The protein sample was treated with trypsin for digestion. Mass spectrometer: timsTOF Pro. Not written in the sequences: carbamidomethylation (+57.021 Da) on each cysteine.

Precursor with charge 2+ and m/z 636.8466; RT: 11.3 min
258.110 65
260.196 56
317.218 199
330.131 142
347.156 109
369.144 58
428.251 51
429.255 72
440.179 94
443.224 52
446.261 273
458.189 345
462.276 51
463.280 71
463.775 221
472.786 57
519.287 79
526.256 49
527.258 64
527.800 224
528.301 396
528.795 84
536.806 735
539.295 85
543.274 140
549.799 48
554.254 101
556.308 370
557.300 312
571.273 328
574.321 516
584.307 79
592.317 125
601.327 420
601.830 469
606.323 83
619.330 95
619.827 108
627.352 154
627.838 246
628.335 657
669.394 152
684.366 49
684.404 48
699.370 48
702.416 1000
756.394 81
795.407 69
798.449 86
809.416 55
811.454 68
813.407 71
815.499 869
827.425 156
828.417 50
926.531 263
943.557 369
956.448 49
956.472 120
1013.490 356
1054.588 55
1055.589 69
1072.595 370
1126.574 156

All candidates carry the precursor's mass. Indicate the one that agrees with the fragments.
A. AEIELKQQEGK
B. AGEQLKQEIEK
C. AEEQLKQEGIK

Answer: C

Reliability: 0.99
Assigned peaks: y(2) = 260.20, y(3) = 317.22, y(4) = 446.26, y(5) = 574.32, y(6) = 702.42, y(7) = 815.50, y(8) = 943.56, y(9) = 1072.60, y(9)++ = 536.81, y(10)++ = 601.33, b(3) = 330.13, b(4) = 458.19, b(5) = 571.27, b(6) = 699.37, b(7) = 827.43, b(8) = 956.47, b(9) = 1013.49, b(10) = 1126.57, y(4)-H2O = 428.25, y(5)-H2O = 556.31, y(6)-H2O = 684.40, y(8)-NH3 = 926.53, y(8)-H2O++ = 463.28, y(9)-H2O = 1054.59, y(9)-H2O++ = 527.80, y(10)-H2O++ = 592.32, b(4)-H2O = 440.18, b(7)-H2O = 809.42, prec-H2O++ = 627.84, prec-NH3++ = 628.34, internal EQ = 258.11, internal KQEG = 443.22, y(10)++ isotope = 601.83, y(9)-H2O isotope = 1055.59